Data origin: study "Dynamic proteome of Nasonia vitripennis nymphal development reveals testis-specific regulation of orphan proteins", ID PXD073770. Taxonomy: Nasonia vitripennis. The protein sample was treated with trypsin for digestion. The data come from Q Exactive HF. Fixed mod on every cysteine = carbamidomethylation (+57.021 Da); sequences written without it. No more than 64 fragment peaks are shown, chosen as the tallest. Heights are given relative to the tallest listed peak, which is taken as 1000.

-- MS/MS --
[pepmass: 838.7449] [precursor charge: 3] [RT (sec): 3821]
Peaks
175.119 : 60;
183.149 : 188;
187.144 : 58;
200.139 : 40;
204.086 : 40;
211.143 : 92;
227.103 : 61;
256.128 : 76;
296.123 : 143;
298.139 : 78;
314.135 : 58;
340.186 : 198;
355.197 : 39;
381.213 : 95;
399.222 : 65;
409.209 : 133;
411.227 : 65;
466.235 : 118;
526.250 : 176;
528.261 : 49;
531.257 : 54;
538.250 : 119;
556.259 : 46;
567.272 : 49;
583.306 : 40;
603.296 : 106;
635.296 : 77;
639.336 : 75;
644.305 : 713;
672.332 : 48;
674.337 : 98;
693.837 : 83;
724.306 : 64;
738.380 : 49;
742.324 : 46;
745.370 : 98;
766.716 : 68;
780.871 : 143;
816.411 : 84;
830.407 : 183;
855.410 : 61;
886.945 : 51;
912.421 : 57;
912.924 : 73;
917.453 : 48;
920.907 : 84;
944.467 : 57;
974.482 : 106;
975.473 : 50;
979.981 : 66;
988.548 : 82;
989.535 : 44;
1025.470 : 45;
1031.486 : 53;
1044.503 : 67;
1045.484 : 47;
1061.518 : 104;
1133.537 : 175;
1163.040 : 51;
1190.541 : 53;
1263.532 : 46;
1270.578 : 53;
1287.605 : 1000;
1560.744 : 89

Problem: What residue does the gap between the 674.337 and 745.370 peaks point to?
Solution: The gap amounts to 71.033; the matching residue is alanine (A) at residue mass 71.037.

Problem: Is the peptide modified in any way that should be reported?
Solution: No, none to report.

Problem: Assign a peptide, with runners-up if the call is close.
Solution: ESPIEADIVSSVPESGTAAAHGYAR
Confidence: very high, 99%

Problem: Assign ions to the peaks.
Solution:
ion	m/z
y1	175.119
int. PI-CO	183.149
int. PI	211.143
int. PE	227.103
b3-H2O	296.123
b3	314.135
int. PIE	340.186
int. ADIV	399.222
b4-H2O	409.209
y4	466.235
int. PIEAD	526.250
y11(2+)	531.257
b5-H2O	538.250
b5	556.259
y5	603.296
y13-H2O(2+)	635.296
int. PIEADI	639.336
y13(2+)	644.305
y6	674.337
y14(2+)	693.837
b7-H2O	724.306
b7	742.324
y7	745.370
y23(3+)	766.716
y16(2+)	780.871
y8	816.411
y17(2+)	830.407
b8	855.410
y18(2+)	886.945
y9	917.453
y19(2+)	944.467
y10	974.482
y20(2+)	979.981
y21(2+)	1044.503
y11	1061.518
y12	1190.541
y13-NH3	1270.578
y13	1287.605
y16	1560.744